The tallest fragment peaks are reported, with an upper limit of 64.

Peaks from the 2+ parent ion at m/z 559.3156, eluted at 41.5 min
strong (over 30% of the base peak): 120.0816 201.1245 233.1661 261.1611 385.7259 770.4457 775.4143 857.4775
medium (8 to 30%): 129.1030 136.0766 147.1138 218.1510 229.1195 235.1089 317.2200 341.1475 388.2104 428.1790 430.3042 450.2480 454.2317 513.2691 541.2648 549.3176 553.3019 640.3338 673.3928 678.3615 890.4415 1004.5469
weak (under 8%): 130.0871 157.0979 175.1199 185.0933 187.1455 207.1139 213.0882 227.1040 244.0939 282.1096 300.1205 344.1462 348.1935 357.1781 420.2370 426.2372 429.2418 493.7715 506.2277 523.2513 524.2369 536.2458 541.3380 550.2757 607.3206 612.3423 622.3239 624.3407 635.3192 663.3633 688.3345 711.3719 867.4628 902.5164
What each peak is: {"y1 +K": 147.1138, "y2 +A": 218.1510, "y3 +V": 317.2200, "y4 +I": 430.3042, "y6 +DQ": 673.3928, "y7 +P": 770.4457, "y7(2+)": 385.7259, "y8 +S": 857.4775, "y8(2+)": 429.2418, "y9 +F": 1004.5469, "b2 +IF": 261.1611, "b3 +S": 348.1935, "b6 +PDQ": 688.3345, "y1-H2O": 129.1030, "y1-NH3": 130.0871, "y2-NH3": 201.1245, "y5-NH3": 541.3380, "y8-H2O(2+)": 420.2370, "y9-H2O(2+)": 493.7715, "a2": 233.1661, "internal SP-CO": 157.0979, "internal SP": 185.0933, "internal FS-CO": 207.1139, "internal PD": 213.0882, "internal FS": 235.1089, "internal DQ": 244.0939, "internal SPD-H2O": 282.1096, "internal SPD": 300.1205, "internal PDQ": 341.1475, "internal DQI": 357.1781, "internal SPDQ": 428.1790, "internal PDQI": 454.2317, "internal PDQIV": 553.3019, "internal PDQIVA": 624.3407, "Imm-F": 120.0816}
Assignment: IFSPDQIVAK (very high, 99%)
Modified residues: none | Elemental formula: C52H84N12O15 | Calculated mass: 1116.6179 Da | Mass error: -1.1 ppm | Intensity explained: 73% | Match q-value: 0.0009 | Source protein: 60S ribosomal protein L18a (LOC113498267, A0A7E5W0B5) | Residues: 32-41 | Residues the ladder does not order: D5-Q6

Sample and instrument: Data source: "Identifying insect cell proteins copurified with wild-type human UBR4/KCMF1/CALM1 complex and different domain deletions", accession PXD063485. The origin of the sample is Trichoplusia ni. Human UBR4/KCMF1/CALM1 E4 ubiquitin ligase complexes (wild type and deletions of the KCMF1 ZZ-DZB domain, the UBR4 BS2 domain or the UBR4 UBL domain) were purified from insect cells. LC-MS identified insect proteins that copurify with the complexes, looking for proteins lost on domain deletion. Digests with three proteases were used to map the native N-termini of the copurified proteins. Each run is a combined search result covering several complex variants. Conditions of this sample: strain: High Five cells; material: purified recombinant human UBR4/KCMF1/CALM1 complex with copurified insect proteins; extract: HisTrap affinity and size-exclusion purification. Digestion: trypsin. Note that the data were acquired on Orbitrap Exploris 480 with HCD fragmentation.